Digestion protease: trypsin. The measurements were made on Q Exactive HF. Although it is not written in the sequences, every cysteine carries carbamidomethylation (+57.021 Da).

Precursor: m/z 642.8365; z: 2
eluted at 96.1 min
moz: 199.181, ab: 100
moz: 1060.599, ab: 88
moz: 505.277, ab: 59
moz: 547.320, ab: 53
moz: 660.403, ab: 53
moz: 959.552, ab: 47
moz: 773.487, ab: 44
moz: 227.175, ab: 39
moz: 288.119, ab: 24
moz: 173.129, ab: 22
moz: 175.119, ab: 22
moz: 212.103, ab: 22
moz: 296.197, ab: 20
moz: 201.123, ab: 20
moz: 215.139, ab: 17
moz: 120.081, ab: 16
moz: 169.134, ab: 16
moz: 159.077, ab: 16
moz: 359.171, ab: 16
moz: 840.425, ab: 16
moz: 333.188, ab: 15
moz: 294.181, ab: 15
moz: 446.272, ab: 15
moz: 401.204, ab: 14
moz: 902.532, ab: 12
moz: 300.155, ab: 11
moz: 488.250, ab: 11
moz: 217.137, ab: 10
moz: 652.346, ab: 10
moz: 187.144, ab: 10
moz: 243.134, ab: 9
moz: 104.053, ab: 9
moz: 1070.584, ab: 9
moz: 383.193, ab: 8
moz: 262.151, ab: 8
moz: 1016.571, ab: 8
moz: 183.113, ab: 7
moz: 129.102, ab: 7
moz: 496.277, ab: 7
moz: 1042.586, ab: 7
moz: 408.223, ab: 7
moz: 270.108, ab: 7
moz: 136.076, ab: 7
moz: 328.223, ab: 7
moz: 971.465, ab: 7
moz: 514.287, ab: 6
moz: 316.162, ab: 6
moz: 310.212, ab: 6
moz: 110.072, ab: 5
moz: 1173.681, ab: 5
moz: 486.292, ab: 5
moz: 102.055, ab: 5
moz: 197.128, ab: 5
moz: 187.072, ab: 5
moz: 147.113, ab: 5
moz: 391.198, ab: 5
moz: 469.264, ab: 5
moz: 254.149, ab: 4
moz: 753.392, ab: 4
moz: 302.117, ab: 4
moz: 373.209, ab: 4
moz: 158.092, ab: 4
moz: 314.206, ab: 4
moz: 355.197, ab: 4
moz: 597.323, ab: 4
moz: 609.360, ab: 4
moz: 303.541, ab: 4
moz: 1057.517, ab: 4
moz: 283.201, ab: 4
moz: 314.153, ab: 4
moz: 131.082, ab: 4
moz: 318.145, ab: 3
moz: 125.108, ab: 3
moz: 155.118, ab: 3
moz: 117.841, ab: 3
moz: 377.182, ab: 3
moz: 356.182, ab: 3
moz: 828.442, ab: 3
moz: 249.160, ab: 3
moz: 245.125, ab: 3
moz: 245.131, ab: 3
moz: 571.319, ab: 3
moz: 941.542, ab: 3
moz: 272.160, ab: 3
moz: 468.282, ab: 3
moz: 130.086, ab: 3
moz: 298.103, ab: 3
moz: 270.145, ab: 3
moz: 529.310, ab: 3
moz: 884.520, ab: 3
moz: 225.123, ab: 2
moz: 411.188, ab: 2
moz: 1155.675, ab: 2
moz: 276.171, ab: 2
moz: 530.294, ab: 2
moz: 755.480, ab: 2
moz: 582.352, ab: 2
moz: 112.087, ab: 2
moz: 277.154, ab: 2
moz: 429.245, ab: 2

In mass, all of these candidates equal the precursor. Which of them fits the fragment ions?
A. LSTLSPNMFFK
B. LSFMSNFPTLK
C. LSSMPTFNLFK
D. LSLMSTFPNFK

The peptide is LSLMSTFPNFK (D). Count of matched b and y ions: 3 for A, 2 for B, 3 for C and 10 for D.

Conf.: confident
Interpreted peaks: 104.053 (imm(M)), 120.081 (imm(F)), 129.102 (y1-H2O), 130.086 (y1-NH3), 147.113 (y1), 173.129 (a2), 183.113 (b2-H2O), 201.123 (b2), 276.171 (y2-H2O), 277.154 (y2-NH3), 294.181 (y2), 296.197 (b3-H2O), 314.206 (b3), 359.171 (int FPN), 391.198 (y3-NH3), 408.223 (y3), 488.250 (y4-NH3), 505.277 (y4), 652.346 (y5), 753.392 (y6), 840.425 (y7), 971.465 (y8)